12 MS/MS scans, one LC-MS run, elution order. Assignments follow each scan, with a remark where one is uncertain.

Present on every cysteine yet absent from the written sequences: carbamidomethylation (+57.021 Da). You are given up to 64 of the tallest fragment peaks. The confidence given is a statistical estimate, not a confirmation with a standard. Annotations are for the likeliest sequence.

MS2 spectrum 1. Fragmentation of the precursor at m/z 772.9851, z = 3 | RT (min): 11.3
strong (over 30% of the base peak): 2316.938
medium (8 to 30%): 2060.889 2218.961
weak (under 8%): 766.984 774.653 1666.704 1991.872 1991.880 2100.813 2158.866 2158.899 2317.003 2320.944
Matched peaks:
mz,ion
1666.70,y15
1991.87,y18
2158.87,y19
2060.89,y19-H3PO4
766.98,parent-H2O³⁺
2316.94,parent
Peptide call: SAS(ph)PEVSEGHENQHGQESEAK (50%); else S(ph)ASPEVSEGHENQHGQESEAK (5%); else something unlisted (45%)
Localization is not certain.

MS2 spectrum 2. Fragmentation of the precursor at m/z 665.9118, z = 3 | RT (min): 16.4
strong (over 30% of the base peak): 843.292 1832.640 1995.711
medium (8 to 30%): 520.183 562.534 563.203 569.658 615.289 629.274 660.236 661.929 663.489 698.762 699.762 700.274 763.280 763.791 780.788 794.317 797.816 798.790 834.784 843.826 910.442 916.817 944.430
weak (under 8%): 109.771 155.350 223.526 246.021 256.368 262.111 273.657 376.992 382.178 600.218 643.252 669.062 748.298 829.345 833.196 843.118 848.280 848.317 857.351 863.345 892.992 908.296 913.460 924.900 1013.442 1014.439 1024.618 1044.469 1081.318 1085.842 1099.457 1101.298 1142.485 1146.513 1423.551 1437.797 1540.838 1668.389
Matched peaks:
mz,ion
848.32,y6
698.76,y10²⁺
763.28,y11²⁺
843.29,y12²⁺
562.53,y12³⁺
1832.64,y13
916.82,y13²⁺
600.22,b4
834.78,y12-NH3²⁺
660.24,parent-NH3³⁺
1995.71,parent
Peptide call: YFCENCHHY(ph)TEAER (90%)
Monoisotopic mass: 1994.7077 Da; Bonds covered: 5 of 13

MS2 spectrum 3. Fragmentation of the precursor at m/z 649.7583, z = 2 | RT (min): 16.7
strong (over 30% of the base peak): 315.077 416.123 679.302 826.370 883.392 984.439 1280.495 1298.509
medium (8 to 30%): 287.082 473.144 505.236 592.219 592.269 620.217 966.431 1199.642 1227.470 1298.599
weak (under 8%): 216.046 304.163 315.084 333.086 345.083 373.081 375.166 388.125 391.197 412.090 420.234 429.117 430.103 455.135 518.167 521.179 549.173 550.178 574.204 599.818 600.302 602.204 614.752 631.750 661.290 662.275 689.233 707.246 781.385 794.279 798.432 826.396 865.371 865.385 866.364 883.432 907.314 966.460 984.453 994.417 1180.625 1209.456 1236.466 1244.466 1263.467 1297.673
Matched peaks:
mz,ion
304.16,y2
391.20,y3
505.24,y4
592.27,y5
679.30,y6
826.37,y7
883.39,y8
984.44,y9
1227.47,y10
315.08,b2
416.12,b3
473.14,b4
620.22,b5
707.25,b6
794.28,b7
661.29,y6-H2O
662.28,y6-NH3
865.39,y8-H2O
866.36,y8-NH3
966.43,y9-H2O
1209.46,y10-H2O
455.14,b4-H2O
602.20,b5-H2O
689.23,b6-H2O
287.08,a2
388.13,a3
592.22,a5
1298.51,parent
345.08,int(Y(ph)T)
549.17,int(Y(ph)TGF)
Peptide call: AY(ph)TGFSSNSER (99%)
Monoisotopic mass: 1297.4976 Da; Bonds covered: 9 of 10

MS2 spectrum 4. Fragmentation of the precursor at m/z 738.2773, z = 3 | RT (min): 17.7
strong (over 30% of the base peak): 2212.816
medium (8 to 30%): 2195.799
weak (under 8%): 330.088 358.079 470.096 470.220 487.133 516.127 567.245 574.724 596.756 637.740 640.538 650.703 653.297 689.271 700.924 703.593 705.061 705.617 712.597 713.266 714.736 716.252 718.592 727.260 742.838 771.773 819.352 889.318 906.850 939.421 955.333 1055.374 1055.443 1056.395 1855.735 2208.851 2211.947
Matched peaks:
mz,ion
653.30,y5
939.42,y8
470.22,y8²⁺
1855.74,y14
358.08,b2
955.33,b14²⁺
470.10,b3-NH3
330.09,a2
705.62,parent-H3PO4³⁺
2212.82,parent
Peptide call: NY(ph)EY(ph)CRLDGQTPHDER (90%)
Monoisotopic mass: 2211.8082 Da; Bonds covered: 4 of 15

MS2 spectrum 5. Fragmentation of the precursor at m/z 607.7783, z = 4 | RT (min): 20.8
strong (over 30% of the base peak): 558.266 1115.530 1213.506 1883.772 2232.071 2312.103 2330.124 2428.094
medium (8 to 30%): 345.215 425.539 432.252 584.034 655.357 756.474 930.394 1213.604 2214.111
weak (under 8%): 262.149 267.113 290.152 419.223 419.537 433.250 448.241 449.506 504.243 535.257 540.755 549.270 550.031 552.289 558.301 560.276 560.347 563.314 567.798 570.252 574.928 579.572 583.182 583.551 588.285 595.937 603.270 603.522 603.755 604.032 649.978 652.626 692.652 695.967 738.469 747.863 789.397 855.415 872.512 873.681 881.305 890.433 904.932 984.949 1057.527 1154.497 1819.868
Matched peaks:
mz,ion
345.22,y3
432.25,y4
890.43,y8
1154.50,y10
290.15,b5²⁺
425.54,b11³⁺
1883.77,b16
904.93,y17-H3PO4²⁺
603.27,parent-H2O⁴⁺
603.52,parent-NH3⁴⁺
2428.09,parent
Peptide call: RVEHGSGLTRT(ph)PS(ph)SEEISPTK (25%); else RVEHGS(ph)GLTRTPS(ph)SEEISPTK (15%); else RVEHGSGLTRT(ph)PSSEEIS(ph)PTK (10%); else RVEHGSGLTRT(ph)PSS(ph)EEISPTK (5%); else something unlisted (45%)
Localization is not certain.

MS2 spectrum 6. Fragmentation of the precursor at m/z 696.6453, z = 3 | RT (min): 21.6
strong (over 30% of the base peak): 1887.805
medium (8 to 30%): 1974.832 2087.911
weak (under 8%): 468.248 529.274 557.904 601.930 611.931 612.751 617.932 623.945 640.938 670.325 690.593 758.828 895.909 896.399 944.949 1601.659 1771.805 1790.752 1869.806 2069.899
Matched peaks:
mz,ion
529.27,y4
612.75,y9²⁺
1790.75,y15
1887.81,y16
1974.83,y17
1869.81,y16-H2O
468.25,b5-H2O
2087.91,parent
Peptide call: LSPSTSGPHSHDY(ph)LPQER (85%); else something unlisted (15%)
Monoisotopic mass: 2086.9109 Da; Bonds covered: 5 of 17

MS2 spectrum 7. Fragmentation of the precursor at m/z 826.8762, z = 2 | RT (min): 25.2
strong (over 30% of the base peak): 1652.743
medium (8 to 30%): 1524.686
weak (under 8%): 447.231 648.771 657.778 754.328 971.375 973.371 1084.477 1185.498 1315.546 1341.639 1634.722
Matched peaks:
mz,ion
447.23,y4
971.38,y8
1185.50,y10
657.78,y11²⁺
1524.69,y13
648.77,y11-H2O²⁺
754.33,y13-NH3²⁺
1652.74,parent
Peptide call: GAPIETLGY(ph)HSASNR (80%); else GAPIETLGYHS(ph)ASNR (10%)
Localization is not certain.

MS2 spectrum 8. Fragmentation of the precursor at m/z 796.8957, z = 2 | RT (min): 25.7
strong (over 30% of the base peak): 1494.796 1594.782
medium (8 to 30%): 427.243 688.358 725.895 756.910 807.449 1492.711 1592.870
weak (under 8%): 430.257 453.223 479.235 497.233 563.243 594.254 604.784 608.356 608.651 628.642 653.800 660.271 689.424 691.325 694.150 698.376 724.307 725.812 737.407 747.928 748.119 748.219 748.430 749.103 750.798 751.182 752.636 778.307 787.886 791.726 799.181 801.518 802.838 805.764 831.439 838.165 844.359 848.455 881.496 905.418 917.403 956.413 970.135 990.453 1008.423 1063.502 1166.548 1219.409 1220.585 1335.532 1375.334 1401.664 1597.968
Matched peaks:
mz,ion
688.36,y6
956.41,y8
1166.55,y10
427.24,b5
905.42,b9
453.22,b9²⁺
807.45,b9-H3PO4
1401.66,b14-NH3
787.89,parent-H2O²⁺
Peptide call: AAGARPLTS(ph)PESLSR (55%); else AAGARPLT(ph)SPESLSR (5%); else something unlisted (40%)
Localization is not certain.

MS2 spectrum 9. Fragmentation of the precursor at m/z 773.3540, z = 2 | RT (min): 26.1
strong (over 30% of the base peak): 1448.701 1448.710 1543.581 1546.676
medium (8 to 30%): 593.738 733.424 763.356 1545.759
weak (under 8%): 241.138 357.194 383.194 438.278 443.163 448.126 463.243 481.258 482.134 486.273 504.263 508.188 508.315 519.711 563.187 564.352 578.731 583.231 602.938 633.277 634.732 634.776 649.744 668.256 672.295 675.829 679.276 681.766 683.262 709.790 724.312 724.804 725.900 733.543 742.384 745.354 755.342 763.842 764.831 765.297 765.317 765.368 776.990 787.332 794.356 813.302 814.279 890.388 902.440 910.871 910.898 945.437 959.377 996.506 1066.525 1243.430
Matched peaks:
mz,ion
508.32,y4
733.42,y6
672.30,y11-NH3²⁺
764.83,parent-NH3²⁺
Peptide call: KGPDGY(ph)DPQFITK (60%); else something unlisted (40%)

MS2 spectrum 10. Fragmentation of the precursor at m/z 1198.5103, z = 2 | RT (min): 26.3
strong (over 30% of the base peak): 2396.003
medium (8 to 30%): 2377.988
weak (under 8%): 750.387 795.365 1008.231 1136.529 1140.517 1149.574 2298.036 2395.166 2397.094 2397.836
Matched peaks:
mz,ion
795.37,y6
750.39,b6
2396.00,parent
Peptide call: ELEQHIQTS(ph)DPENFQSEER (50%); else ELEQHIQT(ph)SDPENFQSEER (10%); else something unlisted (40%)
Localization is not certain.

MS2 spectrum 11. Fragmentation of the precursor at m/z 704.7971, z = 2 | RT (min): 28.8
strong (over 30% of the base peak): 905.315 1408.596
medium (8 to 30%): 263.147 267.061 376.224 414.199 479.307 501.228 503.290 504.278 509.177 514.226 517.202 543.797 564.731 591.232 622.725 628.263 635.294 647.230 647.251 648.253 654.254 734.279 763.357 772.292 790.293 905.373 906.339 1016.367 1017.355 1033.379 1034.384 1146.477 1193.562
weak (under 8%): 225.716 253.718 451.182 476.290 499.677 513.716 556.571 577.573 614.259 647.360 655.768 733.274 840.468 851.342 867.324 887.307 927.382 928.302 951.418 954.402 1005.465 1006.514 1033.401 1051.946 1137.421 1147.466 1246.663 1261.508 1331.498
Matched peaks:
mz,ion
733.27,y5
790.29,y6
905.32,y7
1033.38,y8
517.20,y8²⁺
1146.48,y9
376.22,b3
504.28,b4
763.36,b7
772.29,y6-H2O
887.31,y7-H2O
1016.37,y8-NH3
564.73,y9-H2O²⁺
614.26,y10-H2O²⁺
1408.60,parent
414.20,int(LQDG)
Peptide call: YVLQDGSPY(ph)MR (85%); else something unlisted (15%)
Monoisotopic mass: 1407.5894 Da; Bonds covered: 6 of 10

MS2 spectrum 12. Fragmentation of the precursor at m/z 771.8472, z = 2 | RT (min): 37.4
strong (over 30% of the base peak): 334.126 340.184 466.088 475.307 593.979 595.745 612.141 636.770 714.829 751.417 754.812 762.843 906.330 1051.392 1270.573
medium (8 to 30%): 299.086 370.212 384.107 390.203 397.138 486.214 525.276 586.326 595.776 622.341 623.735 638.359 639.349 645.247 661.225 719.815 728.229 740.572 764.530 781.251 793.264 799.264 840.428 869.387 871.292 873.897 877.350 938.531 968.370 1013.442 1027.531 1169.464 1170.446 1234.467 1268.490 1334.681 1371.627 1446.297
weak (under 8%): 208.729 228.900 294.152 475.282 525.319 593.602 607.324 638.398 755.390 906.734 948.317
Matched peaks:
mz,ion
475.28,y4
638.36,y5
1027.53,y8
1270.57,y9
1371.63,y10
714.83,y11²⁺
1169.46,b9
1051.39,b8-NH3
762.84,parent-H2O²⁺
390.20,int(EFL)
525.28,int(FLYT)
Peptide call: NGTY(ph)EFLYTVQK (95%)
Monoisotopic mass: 1541.6803 Da; Bonds covered: 7 of 11

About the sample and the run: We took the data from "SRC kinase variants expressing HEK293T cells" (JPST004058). The material is from Homo sapiens. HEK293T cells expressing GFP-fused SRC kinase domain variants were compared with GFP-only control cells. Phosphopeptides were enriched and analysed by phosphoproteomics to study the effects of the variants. The proteins were cleaved with trypsin.